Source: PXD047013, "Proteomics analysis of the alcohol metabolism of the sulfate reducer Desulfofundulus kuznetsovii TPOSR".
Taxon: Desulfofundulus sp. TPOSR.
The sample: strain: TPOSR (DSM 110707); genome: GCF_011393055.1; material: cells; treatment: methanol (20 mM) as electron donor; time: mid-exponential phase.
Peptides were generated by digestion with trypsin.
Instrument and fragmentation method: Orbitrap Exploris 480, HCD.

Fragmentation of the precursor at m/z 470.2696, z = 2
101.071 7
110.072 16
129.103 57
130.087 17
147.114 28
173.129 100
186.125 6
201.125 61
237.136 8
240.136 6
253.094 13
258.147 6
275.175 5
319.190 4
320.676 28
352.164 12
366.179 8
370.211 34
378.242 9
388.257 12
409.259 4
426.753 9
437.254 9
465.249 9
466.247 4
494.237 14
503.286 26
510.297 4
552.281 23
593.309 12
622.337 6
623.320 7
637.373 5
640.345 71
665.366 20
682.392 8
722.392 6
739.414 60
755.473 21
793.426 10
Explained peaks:
147.114 → y1
275.175 → y2
388.257 → y3
503.286 → y4
640.345 → y5
320.676 → y5^2+
739.414 → y6
370.211 → y6^2+
426.753 → y7^2+
201.125 → b2
437.254 → b4
552.281 → b5
665.366 → b6
793.426 → b7
129.103 → y1-18
130.087 → y1-17
258.147 → y2-17
622.337 → y5-18
623.320 → y5-17
722.392 → y6-17
173.129 → a2
409.259 → a4
637.373 → a6
237.136 → VH internal
253.094 → HD internal
352.164 → VHD internal
366.179 → HDL internal
465.249 → LVHD internal
494.237 → HDLQ internal
101.071 → imm Q
110.072 → imm H
Candidates:
* SLVHDLQK | 99%
Modifications: none | Chemical formula: C41H70N12O13 | Calculated mass: 938.5185 Da | Error: +6.5 ppm | Bonds covered: 7 of 7 | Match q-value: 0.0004 | Observed mass: 938.525 Da | Cleavage: one end was not made by the enzyme | Order not shown by the fragments: none